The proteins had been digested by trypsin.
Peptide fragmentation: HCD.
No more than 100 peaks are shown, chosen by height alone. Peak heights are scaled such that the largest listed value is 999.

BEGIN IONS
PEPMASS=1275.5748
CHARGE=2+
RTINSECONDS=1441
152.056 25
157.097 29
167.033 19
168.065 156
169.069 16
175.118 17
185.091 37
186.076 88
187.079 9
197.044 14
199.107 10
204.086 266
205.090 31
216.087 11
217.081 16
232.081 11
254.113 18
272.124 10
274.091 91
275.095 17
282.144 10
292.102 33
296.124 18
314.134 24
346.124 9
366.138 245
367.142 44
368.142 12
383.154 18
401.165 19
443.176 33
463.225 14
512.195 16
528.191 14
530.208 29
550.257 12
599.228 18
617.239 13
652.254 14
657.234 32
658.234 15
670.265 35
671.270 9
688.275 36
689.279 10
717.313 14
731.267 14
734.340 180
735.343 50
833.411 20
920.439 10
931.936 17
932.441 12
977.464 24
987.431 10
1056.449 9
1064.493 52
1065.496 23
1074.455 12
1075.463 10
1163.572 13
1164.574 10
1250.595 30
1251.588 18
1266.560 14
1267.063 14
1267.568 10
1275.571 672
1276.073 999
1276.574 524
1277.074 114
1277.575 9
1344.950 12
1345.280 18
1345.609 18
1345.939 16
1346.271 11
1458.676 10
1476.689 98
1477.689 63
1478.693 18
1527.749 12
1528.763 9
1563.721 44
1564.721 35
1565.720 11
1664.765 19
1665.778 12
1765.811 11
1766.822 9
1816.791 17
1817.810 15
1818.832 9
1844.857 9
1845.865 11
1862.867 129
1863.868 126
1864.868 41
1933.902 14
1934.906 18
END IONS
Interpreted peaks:
a2 157.097
y1 175.118
b2 185.091
int. PT 199.107
int. SE 217.081
b3-H2O 254.113
b3 272.124
int. PSE-H2O 296.124
int. PSE 314.134
int. SEE 346.124
b4-H2O 383.154
b4 401.165
int. PSEE 443.176
y5 463.225
b5-H2O 512.195
b5 530.208
y6 550.257
b6-H2O 599.228
b6 617.239
b7-H2O 670.265
b7-H2O iso1 671.270
b7 688.275
b7 iso1 689.279
y8-NH3 717.313
y8 734.340
y8 iso1 735.343
y9 833.411
y10 920.439
y20^2+ 931.936
y20^2+ iso1 932.441
y11 977.464
b10 987.431
b11-H2O 1056.449
y12 1064.493
y12 iso1 1065.496
b11 1074.455
b11 iso1 1075.463
y13 1163.572
y13 iso1 1164.574
y14 1250.595
y14 iso1 1251.588
parent-H2O^2+ 1266.560
parent-H2O^2+ iso1 1267.063
parent-H2O^2+ iso2 1267.568
parent^2+ 1275.571
parent^2+ iso1 1276.073
parent^2+ iso2 1276.574
parent^2+ iso3 1277.074
y16-H2O 1458.676
y16 1476.689
y16 iso1 1477.689
y16 iso2 1478.693
y17 1563.721
y17 iso1 1564.721
y17 iso2 1565.720
y18 1664.765
y18 iso1 1665.778
y19 1765.811
y19 iso1 1766.822
b19 1816.791
y20-H2O 1844.857
y20-H2O iso1 1845.865
y20 1862.867
y20 iso1 1863.868
y20 iso2 1864.868
y21 1933.902
y21 iso1 1934.906
Top hit: SPSEESAPTTSPESVSGSVPSSGSSGR
Conf.: 0.99
Calculated mass: 2549.1365 Da; Precursor error: -0.6 ppm; Residues the ladder does not order: S1-P2, P12-E13, P20-S21, G23-G26